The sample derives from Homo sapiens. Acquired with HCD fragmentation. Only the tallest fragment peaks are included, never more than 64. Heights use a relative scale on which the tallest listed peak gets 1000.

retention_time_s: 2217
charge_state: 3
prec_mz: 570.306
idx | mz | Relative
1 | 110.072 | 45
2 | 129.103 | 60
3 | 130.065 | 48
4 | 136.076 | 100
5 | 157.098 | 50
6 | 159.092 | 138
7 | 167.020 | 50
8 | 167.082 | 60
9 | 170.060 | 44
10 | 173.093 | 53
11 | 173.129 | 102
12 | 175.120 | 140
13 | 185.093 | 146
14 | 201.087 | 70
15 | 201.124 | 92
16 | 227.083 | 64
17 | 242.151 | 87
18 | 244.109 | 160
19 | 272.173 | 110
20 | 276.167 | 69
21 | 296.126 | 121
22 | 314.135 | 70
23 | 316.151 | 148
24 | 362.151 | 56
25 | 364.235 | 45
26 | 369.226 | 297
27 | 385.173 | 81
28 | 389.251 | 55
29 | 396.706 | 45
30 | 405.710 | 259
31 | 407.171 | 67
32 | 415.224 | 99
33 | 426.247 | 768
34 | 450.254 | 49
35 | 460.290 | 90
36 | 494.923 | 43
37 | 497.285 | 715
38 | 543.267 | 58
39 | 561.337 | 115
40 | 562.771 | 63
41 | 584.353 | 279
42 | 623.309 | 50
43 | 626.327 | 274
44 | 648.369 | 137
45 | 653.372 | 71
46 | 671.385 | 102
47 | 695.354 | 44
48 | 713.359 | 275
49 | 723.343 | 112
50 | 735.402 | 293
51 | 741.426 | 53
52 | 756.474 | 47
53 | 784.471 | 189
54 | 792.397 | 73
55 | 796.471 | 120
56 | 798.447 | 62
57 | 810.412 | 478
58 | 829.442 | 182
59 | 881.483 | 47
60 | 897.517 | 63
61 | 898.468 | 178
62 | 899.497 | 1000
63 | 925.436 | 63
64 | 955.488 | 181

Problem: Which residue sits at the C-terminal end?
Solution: Arginine, written R.

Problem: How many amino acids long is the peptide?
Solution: 16 residues.

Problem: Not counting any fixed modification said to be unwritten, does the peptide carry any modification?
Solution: No, there is none to report.

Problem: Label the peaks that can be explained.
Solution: 175.120 y1 +R, 272.173 y2 +P, 369.226 y3 +P, 426.247 y4 +G, 497.285 y5 +A, 626.327 y6 +E, 713.359 y7 +S, 810.412 y8 +P, 405.710 y8++, 925.436 y9 +D, 695.354 y7-H2O, 792.397 y8-H2O, 396.706 y8-H2O++, 881.483 b8-H2O, 157.098 PS-CO internal, 167.082 PS-H2O internal, 173.093 EA-CO internal, 173.129 SL-CO internal, 185.093 PS internal, 201.087 EA internal, 201.124 SL internal, 296.126 PSE-H2O internal, 314.135 PSE internal, 316.151 SLD internal, 385.173 PSEA internal

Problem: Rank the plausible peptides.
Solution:
1. ENKIVSLDPSEAGPPR, probable, 90%

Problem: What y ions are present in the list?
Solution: y1, y2, y3, y4, y5, y6, y7, y8 and y9.

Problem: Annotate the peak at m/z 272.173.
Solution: m/z 272.173 is assigned as y2, that is, the last 2 residues (PR), charge 1+.

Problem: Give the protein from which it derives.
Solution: Signaling lymphocytic activation molecule (SLAMF1, Q13291), residues 75 to 90.